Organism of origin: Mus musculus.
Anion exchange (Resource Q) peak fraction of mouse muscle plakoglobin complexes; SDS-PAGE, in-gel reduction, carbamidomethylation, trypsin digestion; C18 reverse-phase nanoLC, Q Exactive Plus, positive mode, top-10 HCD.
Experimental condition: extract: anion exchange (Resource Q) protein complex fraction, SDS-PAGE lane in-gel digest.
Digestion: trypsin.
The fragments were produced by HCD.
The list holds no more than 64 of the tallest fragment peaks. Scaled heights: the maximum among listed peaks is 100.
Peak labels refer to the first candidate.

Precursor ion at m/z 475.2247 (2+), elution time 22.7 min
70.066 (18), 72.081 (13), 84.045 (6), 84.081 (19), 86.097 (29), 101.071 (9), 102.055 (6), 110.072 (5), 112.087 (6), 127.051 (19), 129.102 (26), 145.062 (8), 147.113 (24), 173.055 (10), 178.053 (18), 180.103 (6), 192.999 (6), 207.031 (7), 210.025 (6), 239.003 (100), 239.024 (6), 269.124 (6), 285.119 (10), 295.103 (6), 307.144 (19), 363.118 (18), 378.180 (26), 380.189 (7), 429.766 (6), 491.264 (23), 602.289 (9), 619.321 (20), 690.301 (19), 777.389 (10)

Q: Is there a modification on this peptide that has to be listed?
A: Yes. Present: carbamidomethylation on C8.

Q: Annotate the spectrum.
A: y1 at 147.113; y2 at 307.144; y3 at 378.180; y4 at 491.264; y5 at 619.321; y7 at 777.389; b2 at 173.055; y1-H2O at 129.102; a2 at 145.062; imm. Q-NH3 at 84.045; imm. K-NH3 at 84.081; imm. L/I at 86.097; imm. Q at 101.071

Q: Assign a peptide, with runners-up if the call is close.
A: GDGTQLAC(cam)K [99%]

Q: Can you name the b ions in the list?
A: b2.